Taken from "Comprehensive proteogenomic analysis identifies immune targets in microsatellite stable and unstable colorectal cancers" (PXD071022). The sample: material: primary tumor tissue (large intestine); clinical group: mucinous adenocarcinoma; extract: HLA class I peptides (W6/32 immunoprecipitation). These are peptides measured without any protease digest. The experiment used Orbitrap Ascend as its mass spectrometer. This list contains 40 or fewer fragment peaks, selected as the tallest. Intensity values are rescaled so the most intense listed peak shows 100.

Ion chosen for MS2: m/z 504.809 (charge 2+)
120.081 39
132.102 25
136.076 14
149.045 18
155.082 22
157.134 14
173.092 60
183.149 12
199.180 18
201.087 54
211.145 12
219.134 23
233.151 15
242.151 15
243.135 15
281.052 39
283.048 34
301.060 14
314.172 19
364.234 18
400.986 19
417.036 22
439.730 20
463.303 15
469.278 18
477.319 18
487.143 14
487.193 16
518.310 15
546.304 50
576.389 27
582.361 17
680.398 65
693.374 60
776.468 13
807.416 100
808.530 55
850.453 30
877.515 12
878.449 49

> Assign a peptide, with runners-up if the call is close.
1) AELLLHVTI [very high, 99%]

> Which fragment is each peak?
132.102 y1 | 173.092 a2 | 201.087 b2 | 233.151 y2 | 314.172 b3 | 364.234 int. LLH | 463.303 int. LLHV | 469.278 y4 | 477.319 int. LLLH | 582.361 y5 | 776.468 b7 | 808.530 y7 | 877.515 b8

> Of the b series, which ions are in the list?
b2, b3, b7 and b8.

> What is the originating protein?
Probable E3 ubiquitin-protein ligase HECTD4 (HECTD4, Q9Y4D8), residues 1056 to 1064.